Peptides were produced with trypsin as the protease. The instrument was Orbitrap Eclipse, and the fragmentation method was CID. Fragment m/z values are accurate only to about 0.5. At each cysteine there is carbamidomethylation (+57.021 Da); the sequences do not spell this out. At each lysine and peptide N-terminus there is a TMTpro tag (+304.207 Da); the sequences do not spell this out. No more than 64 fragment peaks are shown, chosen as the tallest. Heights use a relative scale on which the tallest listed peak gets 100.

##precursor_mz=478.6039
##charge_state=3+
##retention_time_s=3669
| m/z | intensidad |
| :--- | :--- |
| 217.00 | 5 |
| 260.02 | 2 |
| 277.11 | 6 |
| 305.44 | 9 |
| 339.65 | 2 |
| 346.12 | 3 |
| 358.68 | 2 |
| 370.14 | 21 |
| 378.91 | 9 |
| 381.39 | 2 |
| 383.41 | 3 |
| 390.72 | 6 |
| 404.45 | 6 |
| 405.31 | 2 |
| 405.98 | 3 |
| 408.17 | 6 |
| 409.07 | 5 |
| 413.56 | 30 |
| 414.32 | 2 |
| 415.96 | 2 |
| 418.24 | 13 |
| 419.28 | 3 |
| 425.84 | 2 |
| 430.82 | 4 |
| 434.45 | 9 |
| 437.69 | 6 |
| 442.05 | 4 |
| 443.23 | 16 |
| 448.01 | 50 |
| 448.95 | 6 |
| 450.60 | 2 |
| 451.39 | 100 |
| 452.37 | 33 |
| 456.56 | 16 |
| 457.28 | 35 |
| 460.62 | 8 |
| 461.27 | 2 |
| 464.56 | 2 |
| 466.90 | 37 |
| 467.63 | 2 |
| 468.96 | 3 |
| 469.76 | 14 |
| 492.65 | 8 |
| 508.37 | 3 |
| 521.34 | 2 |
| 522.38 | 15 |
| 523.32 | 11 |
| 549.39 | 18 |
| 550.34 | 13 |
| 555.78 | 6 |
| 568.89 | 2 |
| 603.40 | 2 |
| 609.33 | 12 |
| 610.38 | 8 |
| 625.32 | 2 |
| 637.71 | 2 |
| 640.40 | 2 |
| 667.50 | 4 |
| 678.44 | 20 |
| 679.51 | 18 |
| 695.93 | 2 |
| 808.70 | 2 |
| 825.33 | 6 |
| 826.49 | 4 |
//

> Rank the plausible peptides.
{"IMEM[Oxidation]SAK": "99%"}

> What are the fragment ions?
{"451.39": "y1", "448.01": "b5-H2O++", "452.37": "y1 isotope", "413.56": "b4++", "678.44": "b3", "549.39": "b2", "456.56": "b5++", "443.23": "y5++", "522.38": "y2", "418.24": "b1", "609.33": "y3", "378.91": "y4++", "305.44": "y3++", "492.65": "b6++", "419.28": "b1 isotope", "521.34": "a2"}

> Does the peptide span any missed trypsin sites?
No missed sites.

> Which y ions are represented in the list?
y1, y2, y3, y4 and y5.